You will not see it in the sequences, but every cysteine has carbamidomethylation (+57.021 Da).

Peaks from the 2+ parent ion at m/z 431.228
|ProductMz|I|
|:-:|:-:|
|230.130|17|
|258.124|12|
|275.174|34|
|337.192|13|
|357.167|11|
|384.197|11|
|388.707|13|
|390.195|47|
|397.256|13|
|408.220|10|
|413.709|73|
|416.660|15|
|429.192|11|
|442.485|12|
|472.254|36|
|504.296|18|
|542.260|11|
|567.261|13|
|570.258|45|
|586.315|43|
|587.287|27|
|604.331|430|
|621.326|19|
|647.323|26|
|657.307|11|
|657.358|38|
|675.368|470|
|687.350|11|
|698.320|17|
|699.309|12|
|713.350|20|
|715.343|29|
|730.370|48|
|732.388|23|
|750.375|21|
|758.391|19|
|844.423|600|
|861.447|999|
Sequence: WAK[hydroxyisobutyryl]DAGK 90%
Calculated monoisotopic mass: 860.4392 Da
Precursor neutral mass: 860.441 Da
Order not shown by the fragments: A5-G6
Assignments: 230.130 is a2, 258.124 is b2, 275.174 is y3, 390.195 is y4, 472.254 is b3, 570.258 is b4-NH3, 586.315 is y5-H2O, 587.287 is b4, 604.331 is y5, 657.358 is y6-H2O, 675.368 is y6, 687.350 is a6, 698.320 is b6-NH3, 715.343 is b6, 861.447 is prec

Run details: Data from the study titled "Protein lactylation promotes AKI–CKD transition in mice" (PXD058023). organism=Mus musculus. Recorded for this sample: material: kidney. Proteins were proteolysed with trypsin. Instrument | timsTOF Pro. Fragment m/z values are singly charged equivalents where a charge could be assigned, and as recorded otherwise.